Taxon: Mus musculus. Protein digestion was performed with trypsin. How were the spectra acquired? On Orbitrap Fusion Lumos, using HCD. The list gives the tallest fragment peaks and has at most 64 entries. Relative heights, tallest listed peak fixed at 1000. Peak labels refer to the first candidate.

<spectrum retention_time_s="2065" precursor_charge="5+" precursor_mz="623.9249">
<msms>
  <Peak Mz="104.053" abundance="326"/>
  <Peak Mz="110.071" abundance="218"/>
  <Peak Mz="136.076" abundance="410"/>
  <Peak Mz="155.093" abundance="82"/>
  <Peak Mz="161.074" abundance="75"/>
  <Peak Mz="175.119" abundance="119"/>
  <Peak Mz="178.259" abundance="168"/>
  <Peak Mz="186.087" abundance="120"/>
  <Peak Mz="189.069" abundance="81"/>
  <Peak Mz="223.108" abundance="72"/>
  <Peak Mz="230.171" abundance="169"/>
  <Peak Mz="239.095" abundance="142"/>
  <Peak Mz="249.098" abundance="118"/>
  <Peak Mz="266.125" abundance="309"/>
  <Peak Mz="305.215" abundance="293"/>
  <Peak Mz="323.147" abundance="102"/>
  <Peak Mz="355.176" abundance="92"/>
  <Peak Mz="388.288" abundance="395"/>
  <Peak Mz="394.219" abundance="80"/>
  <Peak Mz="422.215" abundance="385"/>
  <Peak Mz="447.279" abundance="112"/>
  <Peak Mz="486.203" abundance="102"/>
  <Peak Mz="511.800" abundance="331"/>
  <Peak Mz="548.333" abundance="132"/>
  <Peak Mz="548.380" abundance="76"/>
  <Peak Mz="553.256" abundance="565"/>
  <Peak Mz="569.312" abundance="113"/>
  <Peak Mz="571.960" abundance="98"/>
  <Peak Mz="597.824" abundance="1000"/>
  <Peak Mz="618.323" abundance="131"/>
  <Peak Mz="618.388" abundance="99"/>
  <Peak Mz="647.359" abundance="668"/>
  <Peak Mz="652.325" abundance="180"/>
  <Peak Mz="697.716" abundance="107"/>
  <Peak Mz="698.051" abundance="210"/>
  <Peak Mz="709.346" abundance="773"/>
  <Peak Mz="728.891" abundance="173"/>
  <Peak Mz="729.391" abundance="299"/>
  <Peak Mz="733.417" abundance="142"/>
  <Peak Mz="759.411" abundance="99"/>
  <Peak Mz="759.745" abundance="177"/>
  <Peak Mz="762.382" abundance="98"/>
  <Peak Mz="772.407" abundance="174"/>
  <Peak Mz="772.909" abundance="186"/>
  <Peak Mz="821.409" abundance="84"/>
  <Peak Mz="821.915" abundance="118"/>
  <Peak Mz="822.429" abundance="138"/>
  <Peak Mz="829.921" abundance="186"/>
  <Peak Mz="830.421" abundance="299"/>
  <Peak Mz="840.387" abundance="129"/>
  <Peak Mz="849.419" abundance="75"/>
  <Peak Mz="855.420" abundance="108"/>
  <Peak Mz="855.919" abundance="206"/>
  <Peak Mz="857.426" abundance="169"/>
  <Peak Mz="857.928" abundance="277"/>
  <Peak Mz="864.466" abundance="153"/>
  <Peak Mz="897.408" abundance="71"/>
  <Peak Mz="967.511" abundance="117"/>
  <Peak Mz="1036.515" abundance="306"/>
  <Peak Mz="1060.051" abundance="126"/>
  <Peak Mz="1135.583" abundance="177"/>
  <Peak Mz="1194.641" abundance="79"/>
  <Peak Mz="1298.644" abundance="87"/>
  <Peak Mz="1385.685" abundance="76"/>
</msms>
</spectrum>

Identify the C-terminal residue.
Residue: arginine (R).

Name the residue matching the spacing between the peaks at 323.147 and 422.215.
Observed difference: 99.068. Matching residue: valine (V). Residue mass: 99.068.

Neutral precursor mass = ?
Neutral mass = 5 × (m/z − 1.00728) = 3114.588 Da.

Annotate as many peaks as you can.
imm M (104.053) | imm H (110.071) | imm Y (136.076) | GM-CO internal (161.074) | y1 (175.119) | QG internal (186.087) | GM internal (189.069) | b2-NH3 (249.098) | b2 (266.125) | whole tag (305.215) | b3 (323.147) | b7(2+) (355.176) | a4 (394.219) | b4 (422.215) | y5(2+) (447.279) | y6(2+) (511.800) | K[TMTpro]D internal (548.333) | b5 (553.256) | y7(2+) (569.312) | y8(2+) (597.824) | GQK[TMTpro] internal (618.388) | y9(2+) (647.359) | b6 (652.325) | y13(3+) (697.716) | y13(3+) isotope (698.051) | b7 (709.346) | y10(2+) (728.891) | b11(2+) (729.391) | GQK[TMTpro]D internal (733.417) | y15(3+) (759.411) | y15(3+) isotope (759.745) | y11(2+) (772.407) | y11(2+) isotope (772.909) | b13-H2O(2+) (821.409) | b13-H2O(2+) isotope (821.915) | y12(2+) (829.921) | b13(2+) (830.421) | b8 (840.387) | b9 (897.408) | y8 (1194.641)

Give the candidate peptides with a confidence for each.
HQGVMVGMGQK[TMTpro]DSYVGDEAQSK[TMTpro]R, 99%

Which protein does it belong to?
Actin, cytoplasmic 2 (Actg1, P63260), residues 40 to 62 (not unique: other genes encoding it, 6).